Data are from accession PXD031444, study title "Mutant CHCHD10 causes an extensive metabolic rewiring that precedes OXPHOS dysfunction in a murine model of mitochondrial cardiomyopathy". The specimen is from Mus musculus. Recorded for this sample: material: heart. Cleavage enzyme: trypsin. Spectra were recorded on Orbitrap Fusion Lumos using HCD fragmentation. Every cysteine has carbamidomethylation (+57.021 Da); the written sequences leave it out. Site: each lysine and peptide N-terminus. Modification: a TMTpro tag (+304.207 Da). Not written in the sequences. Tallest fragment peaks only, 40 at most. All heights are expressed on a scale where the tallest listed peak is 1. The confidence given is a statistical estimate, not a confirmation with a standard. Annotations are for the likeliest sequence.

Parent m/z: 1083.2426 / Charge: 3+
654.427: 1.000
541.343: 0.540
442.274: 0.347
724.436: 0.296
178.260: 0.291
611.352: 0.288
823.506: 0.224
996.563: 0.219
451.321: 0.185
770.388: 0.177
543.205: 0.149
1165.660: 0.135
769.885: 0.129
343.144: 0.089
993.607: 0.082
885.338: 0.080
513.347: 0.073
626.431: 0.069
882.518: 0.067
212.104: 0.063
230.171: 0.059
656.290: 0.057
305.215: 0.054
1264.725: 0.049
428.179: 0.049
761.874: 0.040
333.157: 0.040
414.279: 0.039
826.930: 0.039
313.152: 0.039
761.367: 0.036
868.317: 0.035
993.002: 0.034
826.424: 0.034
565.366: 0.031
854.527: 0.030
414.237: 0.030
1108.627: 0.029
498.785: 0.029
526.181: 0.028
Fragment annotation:
212.10 → internal NP
305.22 → tag ion
313.15 → internal PNT
333.16 → internal FNA
343.14 → internal PMN
414.28 → a1
428.18 → internal PNTD
442.27 → b1
451.32 → y1
498.79 → b6^2+
513.35 → a2
541.34 → b2
543.21 → internal PNTDD
611.35 → y2
626.43 → a3
654.43 → b3
656.29 → internal PNTDDL
724.44 → y3
761.37 → b11-NH3^2+
761.87 → b11-NH3^2+ isotope
769.89 → b11^2+
770.39 → b11^2+ isotope
823.51 → y4
826.42 → b12^2+
826.93 → b12^2+ isotope
854.53 → a5
882.52 → b5
993.61 → y6
996.56 → b6
1165.66 → y8
1264.73 → y9
Candidate peptides:
#1 HVIPMNPNTDDLFNAVGDGIVLCK (99%)
Elemental formula: C131[13C]14H233N33[15N]4O42S2 | Calculated mass: 3246.7026 Da | Precursor mass error: +1.0 ppm | Share of listed intensity explained: 88% | Cleavages seen: 14 of 23 | Species: Mus musculus | Precursor neutral mass: 3246.706 Da | Residues the ladder does not order: P4-M5, P7-D11, F13-A15, G17-D18, G19-I20